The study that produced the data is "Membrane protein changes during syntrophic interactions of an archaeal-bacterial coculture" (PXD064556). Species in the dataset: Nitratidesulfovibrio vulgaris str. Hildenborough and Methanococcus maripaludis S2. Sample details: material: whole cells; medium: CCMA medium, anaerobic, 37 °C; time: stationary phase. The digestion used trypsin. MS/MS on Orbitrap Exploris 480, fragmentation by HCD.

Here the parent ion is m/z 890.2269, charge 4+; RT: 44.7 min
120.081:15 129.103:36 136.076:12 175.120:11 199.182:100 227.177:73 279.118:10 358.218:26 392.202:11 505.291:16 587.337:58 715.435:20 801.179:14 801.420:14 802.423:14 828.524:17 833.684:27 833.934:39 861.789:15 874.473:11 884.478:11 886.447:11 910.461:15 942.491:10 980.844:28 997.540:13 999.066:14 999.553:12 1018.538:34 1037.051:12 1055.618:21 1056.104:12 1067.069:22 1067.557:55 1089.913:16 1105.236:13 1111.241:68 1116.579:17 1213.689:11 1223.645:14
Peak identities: 175.12 is y(1) +R, 587.34 is y(5), 715.44 is y(6) +K, 828.52 is y(7) +L, 802.42 is y(15)^2+, 910.46 is y(17)^2+ +TD, 1116.58 is y(22)^2+, 1223.65 is y(24)^2+ +TI, 861.79 is y(25)^3+ +H, 942.49 is y(27)^3+ +EL, 980.84 is y(28)^3+ +D, 1018.54 is y(29)^3+ +I, 1067.56 is y(30)^3+ +F, 1111.24 is y(31)^3+ +M, 833.68 is y(31)^4+, 227.18 is b(2) +II, 358.22 is b(3) +M, 505.29 is b(4) +F, 997.54 is b(19)-H2O^2+, 199.18 is a(2), 279.12 is int(MF), 392.20 is int(IMF), 120.08 is Imm-F, 833.93 is y(31)^4+ isotope
Likeliest peptide: IIMFIDELHTIVGAGKTDGAM[+15.9949]DASNLLKPMLAR (90%)
Chemical formula: C156H261N41O47S3
Bonds covered: 14 of 32
Protein: Chaperone protein ClpB (clpB, Q72AW6)
Stretches of unproven order: E7-L8, T10-I11, V12-K16, T17-D18, G19-L26, P29-A32